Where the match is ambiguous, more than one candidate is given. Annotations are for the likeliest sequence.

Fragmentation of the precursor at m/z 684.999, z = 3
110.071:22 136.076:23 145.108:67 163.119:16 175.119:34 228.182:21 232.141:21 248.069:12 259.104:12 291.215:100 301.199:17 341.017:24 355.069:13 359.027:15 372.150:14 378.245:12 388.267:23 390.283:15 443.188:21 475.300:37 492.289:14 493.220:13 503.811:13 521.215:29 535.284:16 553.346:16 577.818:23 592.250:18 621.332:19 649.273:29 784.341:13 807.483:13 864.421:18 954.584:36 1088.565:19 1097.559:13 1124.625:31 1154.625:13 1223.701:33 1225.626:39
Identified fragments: 291.215 is y1 +K(+144.10) | 535.284 is y3 +ED | 807.483 is y4 +K(+144.10) | 1154.625 is y7 +PSY | 577.818 is y7^2+ | 621.332 is y8^2+ +S | 232.141 is b1 +(+144.10)-S | 521.215 is b3 +C(+57.02)E | 592.250 is b4 +A | 649.273 is b5 +G | 493.220 is a3 | 864.421 is int. PSYK(+144.10)ED | 136.076 is imm. Y | 145.108 is tag ion
Hits: {"(+144.10)-SC(+57.02)EAGYSPSYK(+144.10)EDK(+144.10)": "firm, 99%"}
Mods: an iTRAQ 4-plex tag on the N-terminus, carbamidomethylation on C2, an iTRAQ 4-plex tag on K11 and an iTRAQ 4-plex tag on K14
Molecular formula: C80[13C]9H137N20[15N]3O30S
Calculated mass: 2051.9835 Da
Matched intensity: 43%
Cleavages seen: 9 of 13
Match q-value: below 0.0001
Source protein: Cathepsin B (Ctsb, P10605)
Protein positions: 210-223
Precursor neutral mass: 2051.975 Da

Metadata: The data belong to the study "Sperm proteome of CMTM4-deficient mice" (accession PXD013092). Source organism: Mus musculus. Sample details: material: sperm; itraq mix: Cmtm4 knockout and wild type. The proteins had been digested by trypsin. Note that the instrument was Q Exactive.